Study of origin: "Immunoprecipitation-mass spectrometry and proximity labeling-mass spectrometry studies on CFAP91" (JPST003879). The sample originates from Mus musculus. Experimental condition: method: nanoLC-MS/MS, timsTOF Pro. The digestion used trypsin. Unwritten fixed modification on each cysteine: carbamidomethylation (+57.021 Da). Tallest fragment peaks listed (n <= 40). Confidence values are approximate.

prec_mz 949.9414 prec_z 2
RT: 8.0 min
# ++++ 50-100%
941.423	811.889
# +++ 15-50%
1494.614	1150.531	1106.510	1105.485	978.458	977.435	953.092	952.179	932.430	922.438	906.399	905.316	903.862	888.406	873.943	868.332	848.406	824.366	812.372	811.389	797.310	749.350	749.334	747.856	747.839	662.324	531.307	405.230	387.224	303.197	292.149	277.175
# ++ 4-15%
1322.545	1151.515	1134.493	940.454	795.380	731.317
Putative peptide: LYQPEYQEVSTEEQR - strong
Calculated monoisotopic mass: 1897.8694 Da | Precursor error: -0.6 ppm | Matched intensity: 24% | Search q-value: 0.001 | Protein match: Hypoxia up-regulated protein 1 (Hyou1, Q9JKR6) | Observed mass: 1897.868 Da
Peak identities: 731.317 is y6-H2O; 747.839 is y12++; 749.350 is y6; 848.406 is y7; 922.438 is b7; 941.423 is precursor-NH3++; 977.435 is y8; 1150.531 is b9